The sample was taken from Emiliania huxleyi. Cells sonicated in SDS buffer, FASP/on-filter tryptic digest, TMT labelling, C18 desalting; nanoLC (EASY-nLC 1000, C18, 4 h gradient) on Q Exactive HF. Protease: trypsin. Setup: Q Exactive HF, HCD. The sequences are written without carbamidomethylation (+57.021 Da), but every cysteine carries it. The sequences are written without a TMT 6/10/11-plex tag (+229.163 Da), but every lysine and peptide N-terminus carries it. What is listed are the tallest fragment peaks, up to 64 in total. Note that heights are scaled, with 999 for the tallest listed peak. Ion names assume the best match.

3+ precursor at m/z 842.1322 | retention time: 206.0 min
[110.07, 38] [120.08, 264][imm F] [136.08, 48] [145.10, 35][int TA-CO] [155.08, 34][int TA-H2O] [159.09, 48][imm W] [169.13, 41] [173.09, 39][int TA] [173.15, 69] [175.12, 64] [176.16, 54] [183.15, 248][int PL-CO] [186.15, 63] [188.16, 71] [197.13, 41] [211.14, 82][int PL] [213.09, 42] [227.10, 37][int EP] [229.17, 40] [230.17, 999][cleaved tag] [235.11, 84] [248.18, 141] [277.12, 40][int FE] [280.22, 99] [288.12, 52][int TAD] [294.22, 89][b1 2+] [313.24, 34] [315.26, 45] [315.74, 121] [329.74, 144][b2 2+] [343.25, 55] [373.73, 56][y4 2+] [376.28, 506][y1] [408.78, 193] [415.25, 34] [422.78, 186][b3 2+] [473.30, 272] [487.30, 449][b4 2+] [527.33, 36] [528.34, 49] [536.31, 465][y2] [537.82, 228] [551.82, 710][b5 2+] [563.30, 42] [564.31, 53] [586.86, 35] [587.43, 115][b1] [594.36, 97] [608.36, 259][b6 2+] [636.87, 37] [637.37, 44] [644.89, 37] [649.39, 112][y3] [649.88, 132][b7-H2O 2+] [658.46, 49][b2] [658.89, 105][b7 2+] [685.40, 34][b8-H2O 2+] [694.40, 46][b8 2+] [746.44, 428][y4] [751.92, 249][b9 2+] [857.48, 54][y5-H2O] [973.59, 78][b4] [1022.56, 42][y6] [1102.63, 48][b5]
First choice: KAWEELTADFEPLCK (confidence 99%)
Modifications: only the fixed ones
Calculated mass: 2523.3652 Da
Mass error: +3.8 ppm
Bonds covered: 13 of 14
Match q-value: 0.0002
Order not shown by the fragments: F10-E11